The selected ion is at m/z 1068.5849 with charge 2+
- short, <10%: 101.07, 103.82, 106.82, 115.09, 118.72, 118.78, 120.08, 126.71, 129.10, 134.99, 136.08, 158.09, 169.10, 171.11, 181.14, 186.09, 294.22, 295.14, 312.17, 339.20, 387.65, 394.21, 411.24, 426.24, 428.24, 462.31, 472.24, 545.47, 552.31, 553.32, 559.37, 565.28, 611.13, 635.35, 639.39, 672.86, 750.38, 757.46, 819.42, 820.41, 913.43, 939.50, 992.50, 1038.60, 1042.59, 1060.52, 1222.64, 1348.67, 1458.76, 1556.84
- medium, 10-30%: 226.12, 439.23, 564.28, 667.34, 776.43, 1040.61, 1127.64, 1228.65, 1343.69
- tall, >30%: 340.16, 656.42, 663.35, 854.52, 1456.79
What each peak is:
y(1) +R[Label:13C(6)]: 181.14
y(2) +L: 294.22
y(4) +PA: 462.31
y(5) +P: 559.37
y(6) +P: 656.42
y(7) +T: 757.46
y(8) +P: 854.52
y(9) +W: 1040.61
y(10) +S: 1127.64
y(12) +DT: 1343.69
y(13) +L: 1456.79
b(3) +QLP: 339.20
y(6)-NH3: 639.39
y(17)-NH3²⁺: 939.50
b(5)-NH3: 564.28
b(6)-NH3: 663.35
b(7)-NH3: 776.43
b(9)-NH3: 992.50
a(1): 101.07
int PA: 169.10
int PQ: 226.12
int PQN: 340.16
int PQNV: 439.23
int PQNVLD: 667.34
Ranking:
#1 QLPQNVLDTSWPTPPPALR[Label:13C(6)], 0.99
Mods: a heavy SILAC label on R19 | Monoisotopic mass: 2135.1471 Da | Precursor mass error: +3.8 ppm | Share of listed intensity explained: 74% | Backbone bonds with an ion: 12 of 18 | Protein's organism: Homo sapiens | Neutral mass: 2135.155 Da | Order taken from the database: Q1-P3, Q4-V6, D8-T9, P16-A17

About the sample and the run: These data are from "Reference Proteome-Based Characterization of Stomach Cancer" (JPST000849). The biological material was derived from Homo sapiens. Experimental condition: strain: SNU-1; material: cells; health: stomach cancer; fraction: fraction 7. Enzymatic digestion was performed using trypsin. Tandem mass spectra were obtained on Q Exactive by means of HCD fragmentation.